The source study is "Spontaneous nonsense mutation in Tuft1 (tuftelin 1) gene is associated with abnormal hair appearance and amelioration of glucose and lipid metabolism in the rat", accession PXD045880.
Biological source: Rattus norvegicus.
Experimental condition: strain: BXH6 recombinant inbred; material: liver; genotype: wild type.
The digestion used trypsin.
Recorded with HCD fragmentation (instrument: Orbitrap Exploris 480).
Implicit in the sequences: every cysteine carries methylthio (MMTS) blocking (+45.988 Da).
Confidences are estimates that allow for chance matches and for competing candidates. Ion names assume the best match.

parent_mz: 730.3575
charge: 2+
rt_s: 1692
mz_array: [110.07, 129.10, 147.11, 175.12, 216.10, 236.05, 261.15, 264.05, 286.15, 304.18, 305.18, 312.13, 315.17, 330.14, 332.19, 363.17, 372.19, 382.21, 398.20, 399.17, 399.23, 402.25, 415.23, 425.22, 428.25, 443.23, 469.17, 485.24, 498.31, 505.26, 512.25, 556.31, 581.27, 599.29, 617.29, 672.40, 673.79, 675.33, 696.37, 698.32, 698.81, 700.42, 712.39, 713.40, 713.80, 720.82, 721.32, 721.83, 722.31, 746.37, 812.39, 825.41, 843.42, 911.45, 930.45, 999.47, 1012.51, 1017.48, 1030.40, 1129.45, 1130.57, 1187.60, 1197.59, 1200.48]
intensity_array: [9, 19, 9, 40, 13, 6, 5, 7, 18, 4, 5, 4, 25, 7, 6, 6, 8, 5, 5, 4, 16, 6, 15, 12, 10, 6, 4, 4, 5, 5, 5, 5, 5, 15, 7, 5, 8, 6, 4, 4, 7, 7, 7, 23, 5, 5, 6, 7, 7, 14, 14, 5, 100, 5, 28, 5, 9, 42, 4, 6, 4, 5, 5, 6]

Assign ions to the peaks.
147.11 [y1+]; 305.18 [y3+]; 505.26 [y5+]; 746.37 [y8+]; 843.42 [y9+]; 930.45 [y10+]; 1017.48 [y11+]; 1130.57 [y12+]; 1187.60 [y13+]; 216.10 [b3+]; 330.14 [b5+]; 443.23 [b6+]; 617.29 [b8+]; 129.10 [y1-H2O+]; 825.41 [y9-H2O+]; 999.47 [y11-H2O+]; 312.13 [b5-H2O+]; 425.22 [b6-H2O+]; 512.25 [b7-H2O+]; 415.23 [a6+]; 315.17 [internal GGLS]

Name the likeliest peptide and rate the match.
ASGGGLSSPPGSAEASK
Confidence: 0.99
Runners-up: nothing close

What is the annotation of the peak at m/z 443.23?
mz=443.23; ion=b6+; description=the first 6 residues (ASGGGL), charge 1+

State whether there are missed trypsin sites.
No missed cleavages.

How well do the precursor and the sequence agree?
theoretical_mz=730.3548; error=+3.7 ppm.